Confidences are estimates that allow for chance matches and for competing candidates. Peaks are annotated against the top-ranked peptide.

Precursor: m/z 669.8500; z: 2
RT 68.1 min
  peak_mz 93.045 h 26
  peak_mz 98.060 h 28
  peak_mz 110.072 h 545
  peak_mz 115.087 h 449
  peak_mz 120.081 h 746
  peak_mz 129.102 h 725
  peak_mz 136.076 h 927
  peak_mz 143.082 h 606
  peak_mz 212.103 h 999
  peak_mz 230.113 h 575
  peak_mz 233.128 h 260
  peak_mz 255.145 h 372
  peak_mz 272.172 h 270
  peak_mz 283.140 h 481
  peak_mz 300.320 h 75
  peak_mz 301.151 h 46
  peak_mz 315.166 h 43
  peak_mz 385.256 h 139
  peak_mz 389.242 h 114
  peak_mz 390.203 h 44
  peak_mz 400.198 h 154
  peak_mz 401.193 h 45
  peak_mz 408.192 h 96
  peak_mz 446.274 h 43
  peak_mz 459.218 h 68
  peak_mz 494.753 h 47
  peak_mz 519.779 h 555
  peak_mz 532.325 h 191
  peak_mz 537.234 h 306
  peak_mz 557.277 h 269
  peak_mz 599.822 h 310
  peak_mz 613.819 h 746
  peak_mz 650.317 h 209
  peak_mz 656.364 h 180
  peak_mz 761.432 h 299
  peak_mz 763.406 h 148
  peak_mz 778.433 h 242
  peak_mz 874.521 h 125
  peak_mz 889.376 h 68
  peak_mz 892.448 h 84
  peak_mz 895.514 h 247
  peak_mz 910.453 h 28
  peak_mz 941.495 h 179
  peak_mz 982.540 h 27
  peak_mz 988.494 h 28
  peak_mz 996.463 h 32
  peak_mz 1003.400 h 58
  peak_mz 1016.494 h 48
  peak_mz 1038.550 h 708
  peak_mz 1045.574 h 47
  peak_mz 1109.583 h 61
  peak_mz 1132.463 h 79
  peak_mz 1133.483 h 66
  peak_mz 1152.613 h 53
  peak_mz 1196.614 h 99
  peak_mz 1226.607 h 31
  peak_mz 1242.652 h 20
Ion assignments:
* 389.242 = y3 +LEK
* 778.433 = y6 +FEI
* 941.495 = y7 +Y
* 1038.550 = y8 +P
* 519.779 = y8++
* 1109.583 = y9 +A
* 1196.614 = y10 +S
* 143.082 = b2 +AA
* 230.113 = b3 +S
* 301.151 = b4 +A
* 129.102 = y1-H2O
* 212.103 = b3-H2O
* 283.140 = b4-H2O
* 115.087 = a2
* 390.203 = internal FEI
* 408.192 = internal PYF
* 537.234 = internal PYFE
* 650.317 = internal PYFEI
* 763.406 = internal PYFEIL
* 120.081 = F immonium
* 136.076 = Y immonium
Likeliest peptide: AASAPYFEILEK
Confidence: very high, 99%
Competing matches: none close
Modified residues: none | Molecular formula: C63H95N13O19 | Error: -0.9 ppm | Matched intensity: 62% | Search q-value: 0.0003 | From protein: Gamma-tubulin complex component 2 (Tubgcp2, Q921G8) | Protein positions: 382-393 | Species: Mus musculus | Precursor neutral mass: 1337.685 Da | Residues the ladder does not order: F7-I9, L10-K12
Looks chimeric with: VYHPDYNNELTQFLPR/3 at m/z 669.33, with y2 272.172, y3 385.256, b3 400.198, y4 532.325, y6 761.432, b9 1132.463

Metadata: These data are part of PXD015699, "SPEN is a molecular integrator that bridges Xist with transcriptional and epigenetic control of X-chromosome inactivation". The sample was taken from Mus musculus. Sample details: material: nuclear extract; extract: GFP-trap immunoprecipitate. Enzymatic digestion was performed using trypsin. The measurements used Q Exactive HF-X as the mass spectrometer and HCD for fragmentation.